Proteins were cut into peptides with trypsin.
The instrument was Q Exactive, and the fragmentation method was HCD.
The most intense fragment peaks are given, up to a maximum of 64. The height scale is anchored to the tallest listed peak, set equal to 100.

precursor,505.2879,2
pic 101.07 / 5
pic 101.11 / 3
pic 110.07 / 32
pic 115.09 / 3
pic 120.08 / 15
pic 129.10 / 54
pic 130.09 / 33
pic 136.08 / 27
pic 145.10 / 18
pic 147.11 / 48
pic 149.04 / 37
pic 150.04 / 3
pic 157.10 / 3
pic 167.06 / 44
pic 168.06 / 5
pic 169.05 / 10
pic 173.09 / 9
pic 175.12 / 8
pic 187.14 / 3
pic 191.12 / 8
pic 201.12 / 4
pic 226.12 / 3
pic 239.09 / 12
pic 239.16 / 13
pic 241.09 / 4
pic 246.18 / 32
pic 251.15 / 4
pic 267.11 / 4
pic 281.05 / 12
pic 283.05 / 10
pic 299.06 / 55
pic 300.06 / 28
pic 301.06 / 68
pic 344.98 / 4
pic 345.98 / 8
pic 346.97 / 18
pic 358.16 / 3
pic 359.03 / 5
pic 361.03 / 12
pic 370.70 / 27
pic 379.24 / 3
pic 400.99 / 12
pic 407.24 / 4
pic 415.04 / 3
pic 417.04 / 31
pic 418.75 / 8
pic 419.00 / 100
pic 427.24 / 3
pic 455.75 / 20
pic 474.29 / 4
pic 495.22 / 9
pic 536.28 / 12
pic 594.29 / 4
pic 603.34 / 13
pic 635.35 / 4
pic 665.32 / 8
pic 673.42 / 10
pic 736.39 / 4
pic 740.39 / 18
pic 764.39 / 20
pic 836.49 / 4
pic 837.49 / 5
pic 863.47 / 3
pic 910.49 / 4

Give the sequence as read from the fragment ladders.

Precursor: m/z 505.2879; charge: 2+; neutral mass: 1008.561 Da.

For the y series, read from the C-terminus and start from water plus a proton (19.018):
y1 147.11: +128.09 = K
y2 246.18: +99.07 = V
y4 474.29: +228.11 = a gap that could be D + L/I, or E + V, or M + P
y5 603.34: +129.05 = E
y6 740.39: +137.05 = H
y8 910.49: +170.10 = a gap that could be A + V, or G + L/I
Gap from the last y ion to MH+: 99.08 = V

b ions read from the N-terminal end; the starting point is a proton (1.007):
b 157.10: +156.09 = a gap that could be R, or G + V
b 407.24: +250.14 = a gap that could be H + L/I
b 536.28: +129.04 = E
b 635.35: +99.07 = V
b 764.39: +129.04 = E
Remainder from the last b ion to MH+ minus water: 227.17 = a gap that could be K + V

Between the cleavages of b 157.10 and y 910.49, by the precursor mass: 57.01 = G
Between the cleavages of b 157.10 and y 740.39, by the precursor mass: 113.09 = L/I

So the match is VGLHEVEVK, and its mass works out to 1008.560 Da. Note that the steps do not separate L from I.

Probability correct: 0.99
Fragment assignments: 129.10 (a(2)) | 147.11 (y(1)) | 130.09 (y(1)-NH3) | 110.07 (imm H) | 246.18 (y(2)) | 370.70 (y(6) 2+) | 764.39 (b(7)) | 455.75 (y(8) 2+) | 740.39 (y(6)) | 603.34 (y(5)) | 536.28 (b(5)) | 495.22 (internal-HEVE) | 407.24 (b(4)) | 910.49 (y(8)) | 635.35 (b(6)) | 474.29 (y(4)) | 379.24 (a(4)) | 427.24 (y(7) 2+) | 101.11 (imm K) | 157.10 (b(2))